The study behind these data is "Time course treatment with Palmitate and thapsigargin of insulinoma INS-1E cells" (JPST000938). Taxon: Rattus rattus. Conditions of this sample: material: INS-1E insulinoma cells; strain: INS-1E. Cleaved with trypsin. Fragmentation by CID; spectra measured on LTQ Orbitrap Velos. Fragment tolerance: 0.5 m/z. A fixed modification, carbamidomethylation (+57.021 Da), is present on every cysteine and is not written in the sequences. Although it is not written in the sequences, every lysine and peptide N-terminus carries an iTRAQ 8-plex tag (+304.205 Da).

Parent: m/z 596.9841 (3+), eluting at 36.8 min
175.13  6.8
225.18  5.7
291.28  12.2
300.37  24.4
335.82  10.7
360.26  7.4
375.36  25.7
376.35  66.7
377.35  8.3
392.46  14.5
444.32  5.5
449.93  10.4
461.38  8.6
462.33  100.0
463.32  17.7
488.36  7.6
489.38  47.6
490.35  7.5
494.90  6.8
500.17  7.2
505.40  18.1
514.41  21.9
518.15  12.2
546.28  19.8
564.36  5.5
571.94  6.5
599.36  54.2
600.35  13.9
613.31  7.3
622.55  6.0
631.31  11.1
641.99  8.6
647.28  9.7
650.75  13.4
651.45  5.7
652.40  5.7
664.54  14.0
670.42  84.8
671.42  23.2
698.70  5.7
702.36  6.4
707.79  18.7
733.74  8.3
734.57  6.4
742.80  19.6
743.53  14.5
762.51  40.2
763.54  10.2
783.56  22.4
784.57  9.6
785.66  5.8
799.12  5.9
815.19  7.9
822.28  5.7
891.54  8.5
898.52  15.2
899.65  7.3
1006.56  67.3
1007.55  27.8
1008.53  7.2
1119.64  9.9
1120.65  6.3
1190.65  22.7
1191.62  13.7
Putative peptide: AIGTDEDLAHSSIR
Confidence: 0.99
Precursor mass error: -0.9 ppm
Backbone bonds with an ion: 12 of 13
Protein: Cysteine desulfurase (Nfs1, Q99P39)
Location: 388-401
Measured neutral mass: 1787.930 Da
Fragment matches:
175.13  6.8 = y1
225.18  5.7 = unassigned
291.28  12.2 = unassigned
300.37  24.4 = y5^2+ or y8^3+
335.82  10.7 = y6^2+
360.26  7.4 = unassigned
375.36  25.7 = y3
376.35  66.7 = b1
377.35  8.3 = b1 isotope
392.46  14.5 = y7^2+
444.32  5.5 = y4-H2O
449.93  10.4 = y8^2+
461.38  8.6 = a2
462.33  100.0 = y4
463.32  17.7 = y4 isotope
488.36  7.6 = unassigned
489.38  47.6 = b2
490.35  7.5 = b2 isotope
494.90  6.8 = b7-H2O^2+
500.17  7.2 = unassigned
505.40  18.1 = y9-H2O^2+
514.41  21.9 = y9^2+
518.15  12.2 = unassigned
546.28  19.8 = b3
564.36  5.5 = unassigned
571.94  6.5 = y10^2+
599.36  54.2 = y5
600.35  13.9 = y5 isotope
613.31  7.3 = y11-H2O^2+
622.55  6.0 = y11^2+
631.31  11.1 = unassigned
641.99  8.6 = y12-H2O^2+
647.28  9.7 = unassigned
650.75  13.4 = y12^2+
651.45  5.7 = unassigned
652.40  5.7 = y6-H2O
664.54  14.0 = b10^2+
670.42  84.8 = y6
671.42  23.2 = y6 isotope
698.70  5.7 = unassigned
702.36  6.4 = unassigned
707.79  18.7 = b11^2+ or y13^2+
733.74  8.3 = unassigned
734.57  6.4 = unassigned
742.80  19.6 = unassigned
743.53  14.5 = unassigned
762.51  40.2 = b5
763.54  10.2 = b5 isotope
783.56  22.4 = y7
784.57  9.6 = y7 isotope
785.66  5.8 = unassigned
799.12  5.9 = b13-H2O^2+
815.19  7.9 = unassigned
822.28  5.7 = unassigned
891.54  8.5 = b6
898.52  15.2 = y8
899.65  7.3 = y8 isotope
1006.56  67.3 = b7
1007.55  27.8 = b7 isotope
1008.53  7.2 = unassigned
1119.64  9.9 = b8
1120.65  6.3 = b8 isotope
1190.65  22.7 = b9
1191.62  13.7 = b9 isotope